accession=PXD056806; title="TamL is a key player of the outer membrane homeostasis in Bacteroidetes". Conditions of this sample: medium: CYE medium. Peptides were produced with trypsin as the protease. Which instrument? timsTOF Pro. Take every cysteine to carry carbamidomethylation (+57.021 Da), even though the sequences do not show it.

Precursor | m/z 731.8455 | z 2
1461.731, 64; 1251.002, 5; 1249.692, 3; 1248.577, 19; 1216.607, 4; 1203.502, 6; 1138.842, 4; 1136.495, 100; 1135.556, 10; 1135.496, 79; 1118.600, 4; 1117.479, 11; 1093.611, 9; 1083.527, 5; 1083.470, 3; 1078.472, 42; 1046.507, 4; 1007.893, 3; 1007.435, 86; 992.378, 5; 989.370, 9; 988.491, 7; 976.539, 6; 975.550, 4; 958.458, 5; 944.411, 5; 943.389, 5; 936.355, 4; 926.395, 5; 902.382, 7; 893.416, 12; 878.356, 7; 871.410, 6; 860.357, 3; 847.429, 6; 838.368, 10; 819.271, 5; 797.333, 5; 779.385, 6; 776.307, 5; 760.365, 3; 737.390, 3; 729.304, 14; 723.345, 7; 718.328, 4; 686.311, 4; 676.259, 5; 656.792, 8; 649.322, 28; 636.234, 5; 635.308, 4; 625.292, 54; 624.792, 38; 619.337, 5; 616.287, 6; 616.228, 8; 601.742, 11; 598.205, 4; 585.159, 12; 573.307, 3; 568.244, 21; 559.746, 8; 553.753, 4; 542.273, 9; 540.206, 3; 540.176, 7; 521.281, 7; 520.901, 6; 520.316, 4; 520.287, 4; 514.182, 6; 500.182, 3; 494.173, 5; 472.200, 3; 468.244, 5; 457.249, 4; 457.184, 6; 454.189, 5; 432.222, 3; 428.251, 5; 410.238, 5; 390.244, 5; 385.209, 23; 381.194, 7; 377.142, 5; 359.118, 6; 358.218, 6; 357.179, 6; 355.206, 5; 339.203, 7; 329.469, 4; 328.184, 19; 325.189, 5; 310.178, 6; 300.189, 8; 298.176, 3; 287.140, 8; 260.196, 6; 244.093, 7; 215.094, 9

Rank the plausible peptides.
DVLGADDQEMELK
Posterior probability: 90%

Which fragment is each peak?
{"internal GAD": 244.093, "y2": 260.196, "a3": 300.189, "b3-H2O": 310.178, "b3": 328.184, "internal LGAD": 357.179, "internal DDQ": 359.118, "b4": 385.209, "y4": 520.287, "y10-NH3++": 559.746, "y10++": 568.244, "y11-NH3++": 616.287, "y11++": 624.792, "y11++ isotope": 625.292, "y5": 649.322, "b7": 686.311, "y6-NH3": 760.365, "b8-NH3": 797.333, "b9": 943.389, "y8": 1007.435, "y9": 1078.472, "y10-H2O": 1117.479, "y10": 1135.496, "y10 isotope": 1136.495, "b11": 1203.502, "y11": 1248.577}

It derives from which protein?
Cytochrome c oxidase cbb3-type subunit 3 (SAMN05444388_105283, A0A1M7BGB3), residues 149 to 161 (shared; other genes: 1).